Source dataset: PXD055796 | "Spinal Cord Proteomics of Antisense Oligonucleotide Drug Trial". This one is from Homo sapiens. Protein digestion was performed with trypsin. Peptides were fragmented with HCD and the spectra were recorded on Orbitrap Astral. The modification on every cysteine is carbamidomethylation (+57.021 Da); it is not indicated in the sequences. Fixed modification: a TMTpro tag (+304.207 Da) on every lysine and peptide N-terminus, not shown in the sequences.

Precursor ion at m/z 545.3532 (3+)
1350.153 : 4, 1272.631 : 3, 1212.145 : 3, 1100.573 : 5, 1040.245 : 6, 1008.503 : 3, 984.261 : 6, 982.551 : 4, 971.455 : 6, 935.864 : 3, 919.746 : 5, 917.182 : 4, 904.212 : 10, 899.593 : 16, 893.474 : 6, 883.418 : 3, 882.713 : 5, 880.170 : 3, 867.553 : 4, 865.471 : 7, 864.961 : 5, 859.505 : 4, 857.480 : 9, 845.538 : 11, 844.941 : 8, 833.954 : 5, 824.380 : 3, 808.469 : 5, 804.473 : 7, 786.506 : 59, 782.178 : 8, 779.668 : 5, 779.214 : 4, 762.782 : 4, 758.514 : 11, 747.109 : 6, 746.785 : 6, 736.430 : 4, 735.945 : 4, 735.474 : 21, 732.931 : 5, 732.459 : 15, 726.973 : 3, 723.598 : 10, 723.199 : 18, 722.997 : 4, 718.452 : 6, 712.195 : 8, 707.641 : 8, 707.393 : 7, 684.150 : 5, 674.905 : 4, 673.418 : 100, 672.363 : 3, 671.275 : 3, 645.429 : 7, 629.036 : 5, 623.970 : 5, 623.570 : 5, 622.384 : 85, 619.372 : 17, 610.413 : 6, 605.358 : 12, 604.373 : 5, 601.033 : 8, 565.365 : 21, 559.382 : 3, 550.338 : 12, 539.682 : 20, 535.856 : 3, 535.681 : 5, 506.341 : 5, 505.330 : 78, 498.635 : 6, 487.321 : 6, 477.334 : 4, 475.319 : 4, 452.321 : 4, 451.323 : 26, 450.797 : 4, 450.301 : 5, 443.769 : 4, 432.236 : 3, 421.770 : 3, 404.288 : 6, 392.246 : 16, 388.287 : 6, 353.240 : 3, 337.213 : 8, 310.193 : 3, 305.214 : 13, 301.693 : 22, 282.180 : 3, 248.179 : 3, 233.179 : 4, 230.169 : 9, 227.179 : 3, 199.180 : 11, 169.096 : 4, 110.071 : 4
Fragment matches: b4 = 673.42; y3 = 622.38; b2 = 505.33; b5 = 786.51; y1 = 451.32; y4 = 735.47; y2 = 565.37; precursor-NH3+++ = 539.68; b1 = 392.25; b6 = 899.59; cleaved tag = 305.21; y3-NH3 = 605.36; a5 = 758.51; a4 = 645.43; b2-H2O = 487.32; y4-NH3 = 718.45; y3-H2O = 604.37; a2 = 477.33; internal-PA = 169.10; internal-IPA = 282.18
Matches:
* SIPALLLGNK (confidence 0.99)
Chemical formula: C63[13C]14H134N14[15N]4O19
Theoretical neutral mass: 1633.0424 Da
Precursor error: -2.8 ppm
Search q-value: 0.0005
Observed mass: 1633.038 Da